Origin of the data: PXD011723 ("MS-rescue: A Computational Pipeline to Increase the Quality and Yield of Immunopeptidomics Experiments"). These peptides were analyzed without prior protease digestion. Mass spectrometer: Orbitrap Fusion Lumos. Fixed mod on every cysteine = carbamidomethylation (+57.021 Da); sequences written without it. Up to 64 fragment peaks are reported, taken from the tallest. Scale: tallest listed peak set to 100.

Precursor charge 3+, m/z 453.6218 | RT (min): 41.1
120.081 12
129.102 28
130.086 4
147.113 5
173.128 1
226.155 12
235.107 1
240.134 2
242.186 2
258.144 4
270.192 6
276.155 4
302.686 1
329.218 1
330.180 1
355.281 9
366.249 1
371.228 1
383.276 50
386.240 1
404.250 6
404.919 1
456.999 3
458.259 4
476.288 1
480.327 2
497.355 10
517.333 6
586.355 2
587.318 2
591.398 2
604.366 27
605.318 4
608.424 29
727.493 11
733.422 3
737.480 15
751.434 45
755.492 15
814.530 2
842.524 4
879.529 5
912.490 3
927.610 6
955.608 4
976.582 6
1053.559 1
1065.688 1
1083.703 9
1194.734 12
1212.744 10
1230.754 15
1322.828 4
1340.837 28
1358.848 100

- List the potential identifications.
  #1 RLLPKFSLKEK [99%]

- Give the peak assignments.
  147.11 is y1; 276.16 is y2; 404.25 is y3; 517.33 is y4; 604.37 is y5; 302.69 is y5^2+; 751.43 is y6; 879.53 is y7; 976.58 is y8; 270.19 is b2; 383.28 is b3; 480.33 is b4; 608.42 is b5; 755.49 is b6; 842.52 is b7; 955.61 is b8; 1083.70 is b9; 1212.74 is b10; 129.10 is y1-H2O; 130.09 is y1-NH3; 258.14 is y2-H2O; 386.24 is y3-H2O; 586.36 is y5-H2O; 733.42 is y6-H2O; 366.25 is b3-NH3; 591.40 is b5-NH3; 737.48 is b6-H2O; 1065.69 is b9-H2O; 1194.73 is b10-H2O; 355.28 is a3; 727.49 is a6; 814.53 is a7; 927.61 is a8; 1358.85 is parent; 226.16 is internal PK; 235.11 is internal FS; 242.19 is internal LK; 329.22 is internal SLK; 371.23 is internal LKE; 458.26 is internal SLKE; 476.29 is internal KFSL; 120.08 is imm. F

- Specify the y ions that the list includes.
  y1, y2, y3, y4, y5, y6, y7 and y8.

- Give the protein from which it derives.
  Condensin-2 complex subunit D3 (NCAPD3, P42695), residues 225 to 235.